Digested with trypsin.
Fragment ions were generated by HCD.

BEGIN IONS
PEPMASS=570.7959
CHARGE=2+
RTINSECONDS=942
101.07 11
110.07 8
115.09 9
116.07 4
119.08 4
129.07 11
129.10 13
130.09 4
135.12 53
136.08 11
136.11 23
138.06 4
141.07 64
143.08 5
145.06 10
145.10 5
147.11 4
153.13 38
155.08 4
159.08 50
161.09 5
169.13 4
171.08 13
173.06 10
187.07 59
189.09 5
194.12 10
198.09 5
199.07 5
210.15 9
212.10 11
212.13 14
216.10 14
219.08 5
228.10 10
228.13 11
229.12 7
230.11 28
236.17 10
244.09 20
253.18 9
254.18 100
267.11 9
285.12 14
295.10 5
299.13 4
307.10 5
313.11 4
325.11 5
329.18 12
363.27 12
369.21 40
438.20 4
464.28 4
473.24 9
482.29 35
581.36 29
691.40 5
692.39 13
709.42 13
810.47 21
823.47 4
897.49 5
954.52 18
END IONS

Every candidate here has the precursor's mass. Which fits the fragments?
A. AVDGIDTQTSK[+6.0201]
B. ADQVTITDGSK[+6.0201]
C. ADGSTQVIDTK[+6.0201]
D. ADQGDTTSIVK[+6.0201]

Choose C, ADGSTQVIDTK[+6.0201]. Count the b and y ions that match: 1 for A, 3 for B, 11 for C and 3 for D.

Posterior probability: 0.99
Interpreted peaks: y1 +K[+6.0201] (153.13); y2 +T (254.18); y3 +D (369.21); y4 +I (482.29); y5 +V (581.36); y6 +Q (709.42); y7 +T (810.47); y8 +S (897.49); y9 +G (954.52); b2 +AD (187.07); b3 +G (244.09); y1-H2O (135.12); y1-NH3 (136.11); y2-H2O (236.17); y4-H2O (464.28); y6-H2O (691.40); y6-NH3 (692.39); b4-H2O (313.11); a2 (159.08); a3 (216.10); int. GS (145.06); int. ST-CO (161.09); int. ST-H2O (171.08); int. DG (173.06); int. ST (189.09); int. TQ-H2O (212.10); int. QV (228.13); int. ID (229.12); int. TQ (230.11); int. TQV (329.18); immonium Q (101.07)